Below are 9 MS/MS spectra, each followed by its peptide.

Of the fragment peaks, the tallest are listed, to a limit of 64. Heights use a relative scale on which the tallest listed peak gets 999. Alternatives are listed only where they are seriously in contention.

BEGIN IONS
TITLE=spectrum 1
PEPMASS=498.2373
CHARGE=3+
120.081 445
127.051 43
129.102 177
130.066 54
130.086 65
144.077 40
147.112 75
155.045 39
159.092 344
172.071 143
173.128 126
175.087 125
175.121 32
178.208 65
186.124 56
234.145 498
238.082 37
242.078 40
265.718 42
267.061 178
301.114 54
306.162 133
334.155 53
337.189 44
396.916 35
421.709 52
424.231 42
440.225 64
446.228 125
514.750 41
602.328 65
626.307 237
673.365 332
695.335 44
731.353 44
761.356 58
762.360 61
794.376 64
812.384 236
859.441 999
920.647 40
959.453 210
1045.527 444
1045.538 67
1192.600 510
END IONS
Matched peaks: imm F (120.081), y1-18 (129.102), y1-17 (130.086), a2 (144.077), y1 (147.112), b2-17 (155.045), imm W (159.092), b2 (172.071), y3^2 (175.087), y2 (234.145), b3 (301.114), FW-28 internal (306.162), FW internal (334.155), y6^2 (337.189), y7-17^2 (421.709), ARPD internal (440.225), y4 (446.228), y8-17^2 (514.750), y5 (602.328), y6 (673.365), y7 (859.441), y8 (1045.527), y9 (1192.600)
Call: NGEFWWARPDSK (confident)
Mass error: +0.4 ppm; Intensity explained: 73%; Neutral mass: 1491.690 Da

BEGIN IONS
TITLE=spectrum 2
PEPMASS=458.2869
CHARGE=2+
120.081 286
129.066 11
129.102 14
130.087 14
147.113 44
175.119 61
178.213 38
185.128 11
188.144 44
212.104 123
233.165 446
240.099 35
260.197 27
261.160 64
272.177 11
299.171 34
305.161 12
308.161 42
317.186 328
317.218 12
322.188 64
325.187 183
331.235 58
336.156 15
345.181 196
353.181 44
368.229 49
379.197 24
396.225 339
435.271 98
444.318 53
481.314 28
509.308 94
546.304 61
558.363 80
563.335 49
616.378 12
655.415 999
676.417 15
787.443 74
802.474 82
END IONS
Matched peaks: imm F (120.081), y1-18 (129.102), y1-17 (130.087), y1 (147.113), LA internal (185.128), PN internal (212.104), a2 (233.165), y2 (260.197), b2 (261.160), NLA internal (299.171), PNL internal (325.187), y3 (331.235), PNLA internal (396.225), y4 (444.318), PNLAI internal (509.308), y5 (558.363), y6 (655.415), y7 (802.474)
Call: IFPNLAIK (confident)
Mass error: +0.3 ppm; Intensity explained: 69%; Species: Trichoplusia ni; Neutral mass: 914.559 Da

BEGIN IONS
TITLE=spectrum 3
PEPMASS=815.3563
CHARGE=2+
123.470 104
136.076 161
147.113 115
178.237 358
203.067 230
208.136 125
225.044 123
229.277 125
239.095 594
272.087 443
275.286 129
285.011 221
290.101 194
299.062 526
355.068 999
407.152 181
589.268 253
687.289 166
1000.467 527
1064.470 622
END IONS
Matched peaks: imm Y (136.076), y1 (147.113), b2 (203.067), b3-18 (272.087), b3 (290.101), y9-64 (1000.467), y9 (1064.470)
Call: SDSYIGM[Oxidation]DQQQDVK (probable)
Mass error: -0.5 ppm; Intensity explained: 37%; Species: Trichoplusia ni; Neutral mass: 1628.698 Da

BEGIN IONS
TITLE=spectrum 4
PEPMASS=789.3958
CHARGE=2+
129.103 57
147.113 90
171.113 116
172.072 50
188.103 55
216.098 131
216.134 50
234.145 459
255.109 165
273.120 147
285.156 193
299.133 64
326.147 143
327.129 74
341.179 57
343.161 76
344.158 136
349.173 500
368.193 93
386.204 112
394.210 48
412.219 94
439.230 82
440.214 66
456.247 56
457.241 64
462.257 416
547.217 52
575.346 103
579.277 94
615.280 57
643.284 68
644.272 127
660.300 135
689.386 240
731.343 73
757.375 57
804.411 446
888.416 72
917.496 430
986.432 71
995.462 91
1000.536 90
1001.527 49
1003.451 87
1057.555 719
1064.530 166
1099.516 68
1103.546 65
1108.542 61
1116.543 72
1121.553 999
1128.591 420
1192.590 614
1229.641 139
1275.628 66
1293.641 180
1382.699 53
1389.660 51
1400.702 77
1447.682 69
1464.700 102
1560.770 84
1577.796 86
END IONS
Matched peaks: y1-18 (129.103), y1 (147.113), b2 (171.113), GN internal (172.072), NT-28 internal (188.103), NT internal (216.098), y2-18 (216.134), y2 (234.145), GNT-18 internal (255.109), GNT internal (273.120), b3 (285.156), IDN internal (343.161), GNTA internal (344.158), y3 (349.173), b4-18 (368.193), b4 (386.204), b5-18 (439.230), b5-17 (440.214), IDNI internal (456.247), b5 (457.241), y4 (462.257), y5 (575.346), b7-18 (643.284), b7-17 (644.272), y6 (689.386), y7 (804.411), y8 (917.496), b10-17 (986.432), y9-64 (1000.536), b10 (1003.451), y10-64 (1057.555), y9 (1064.530), b11-17 (1099.516), y10-18 (1103.546), b11 (1116.543), y10 (1121.553), y11-64 (1128.591), y11 (1192.590), y12-64 (1229.641), y12-18 (1275.628), y12 (1293.641), y13-18 (1389.660), y14-64 (1400.702), y14-17 (1447.682), y14 (1464.700), precursor (1577.796)
Call: IGNTAGM[Oxidation]IDNIIDSK (confident)
Mass error: +0.2 ppm; Intensity explained: 86%; Neutral mass: 1576.777 Da

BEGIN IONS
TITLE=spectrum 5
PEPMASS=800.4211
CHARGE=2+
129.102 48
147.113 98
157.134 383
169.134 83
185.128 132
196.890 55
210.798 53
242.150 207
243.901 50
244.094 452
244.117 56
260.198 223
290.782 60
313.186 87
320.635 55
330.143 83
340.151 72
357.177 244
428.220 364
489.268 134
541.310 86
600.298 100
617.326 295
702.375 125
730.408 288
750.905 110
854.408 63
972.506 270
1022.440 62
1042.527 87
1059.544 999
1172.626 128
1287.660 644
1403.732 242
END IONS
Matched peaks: y1-18 (129.102), y1 (147.113), a2 (157.134), b2 (185.128), LQ internal (242.150), QD internal (244.094), y2 (260.198), b3 (313.186), SNQ internal (330.143), LQD internal (357.177), b4 (428.220), y4 (489.268), y5-17 (600.298), y5 (617.326), y6 (730.408), y8 (972.506), y9-17 (1042.527), y9 (1059.544), y10 (1172.626), y11 (1287.660)
Call: ALQDLSNQLQNDLK (confident)
Mass error: +0.8 ppm; Intensity explained: 82%; Species: Trichoplusia ni; Neutral mass: 1598.828 Da

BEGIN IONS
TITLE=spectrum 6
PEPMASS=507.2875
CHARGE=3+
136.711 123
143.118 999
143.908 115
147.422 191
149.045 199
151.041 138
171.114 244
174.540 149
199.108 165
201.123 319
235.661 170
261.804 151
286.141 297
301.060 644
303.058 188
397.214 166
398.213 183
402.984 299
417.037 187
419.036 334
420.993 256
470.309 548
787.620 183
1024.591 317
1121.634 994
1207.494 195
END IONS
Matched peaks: a2 (143.118), b2 (171.114), b3 (286.141), y3 (398.213), y9 (1024.591), y10 (1121.634)
Call: GLDIPTVDLVVNHK (probable)
Mass error: +0.1 ppm; Intensity explained: 39%; Neutral mass: 1518.841 Da

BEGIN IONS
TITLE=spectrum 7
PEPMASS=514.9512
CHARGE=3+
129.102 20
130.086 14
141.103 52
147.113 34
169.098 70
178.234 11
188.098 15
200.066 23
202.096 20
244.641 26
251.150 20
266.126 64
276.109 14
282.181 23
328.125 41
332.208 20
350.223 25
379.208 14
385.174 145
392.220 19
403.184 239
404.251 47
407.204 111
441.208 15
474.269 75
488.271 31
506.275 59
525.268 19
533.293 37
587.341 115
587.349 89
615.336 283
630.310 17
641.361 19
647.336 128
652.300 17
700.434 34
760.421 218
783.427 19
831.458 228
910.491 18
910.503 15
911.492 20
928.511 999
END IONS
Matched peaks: y1-18 (129.102), y1-17 (130.086), PA-28 internal (141.103), y1 (147.113), PA internal (169.098), b3^2 (202.096), HL internal (251.150), b2 (266.126), PAL internal (282.181), QHL internal (379.208), b3-18 (385.174), b7^2 (392.220), b3 (403.184), y4 (404.251), PALNE internal (525.268), y5 (533.293), a5 (587.341), b5 (615.336), y6-17 (630.310), y6 (647.336), y7 (760.421), b7 (783.427), y8 (831.458), y9-18 (910.503), y9-17 (911.492), y9 (928.511)
Call: HQHLVPALNEGSLK (confident)
Mass error: +0.2 ppm; Intensity explained: 82%; Neutral mass: 1541.832 Da

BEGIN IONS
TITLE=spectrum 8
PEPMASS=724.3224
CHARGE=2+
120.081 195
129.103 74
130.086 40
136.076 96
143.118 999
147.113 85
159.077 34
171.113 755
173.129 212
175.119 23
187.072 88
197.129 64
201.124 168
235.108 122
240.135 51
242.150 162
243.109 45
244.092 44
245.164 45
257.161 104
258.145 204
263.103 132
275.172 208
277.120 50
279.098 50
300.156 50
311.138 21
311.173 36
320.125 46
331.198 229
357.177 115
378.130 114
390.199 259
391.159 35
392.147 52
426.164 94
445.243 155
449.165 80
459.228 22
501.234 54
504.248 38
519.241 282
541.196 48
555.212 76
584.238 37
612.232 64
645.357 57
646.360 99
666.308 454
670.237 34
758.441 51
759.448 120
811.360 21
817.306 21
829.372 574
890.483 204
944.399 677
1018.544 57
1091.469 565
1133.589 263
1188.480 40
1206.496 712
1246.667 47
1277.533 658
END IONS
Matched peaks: imm F (120.081), y1-18 (129.103), y1-17 (130.086), imm Y (136.076), a2 (143.118), y1 (147.113), AD-28 internal (159.077), b2 (171.113), AD internal (187.072), DF-28 internal (235.108), b3 (242.150), DQ internal (244.092), y2-18 (257.161), y2-17 (258.145), DF internal (263.103), y2 (275.172), FE internal (277.120), DY internal (279.098), LAD internal (300.156), YF internal (311.138), b4 (357.177), DFD internal (378.130), y3 (390.199), FED internal (392.147), FDY internal (426.164), ADFD internal (449.165), y4-18 (501.234), b5 (504.248), y4 (519.241), DFDY internal (541.196), DYFE internal (555.212), y5 (666.308), y6-18 (811.360), y6 (829.372), y7 (944.399), y8 (1091.469), y9-18 (1188.480), y9 (1206.496), y10 (1277.533)
Call: GLADFDYFEDQK (confident)
Mass error: -0.1 ppm; Intensity explained: 79%; Species: Trichoplusia ni; Neutral mass: 1446.630 Da

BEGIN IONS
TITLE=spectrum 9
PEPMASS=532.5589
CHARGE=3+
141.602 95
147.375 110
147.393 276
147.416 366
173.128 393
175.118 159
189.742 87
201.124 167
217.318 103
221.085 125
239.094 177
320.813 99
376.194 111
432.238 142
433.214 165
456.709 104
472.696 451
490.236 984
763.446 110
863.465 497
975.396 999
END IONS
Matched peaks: y1 (175.118), y4 (376.194), y5 (433.214), y6 (490.236), b9 (975.396)
Call: RWSNDGSGDMGGGSGR (probable)
Mass error: +0.4 ppm; Intensity explained: 42%; Neutral mass: 1594.655 Da

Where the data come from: Species in the dataset: Spodoptera frugiperda and Trichoplusia ni. Peptides were produced with trypsin as the protease. Fragment peaks have been charge-reduced to 1+ wherever their charge could be determined.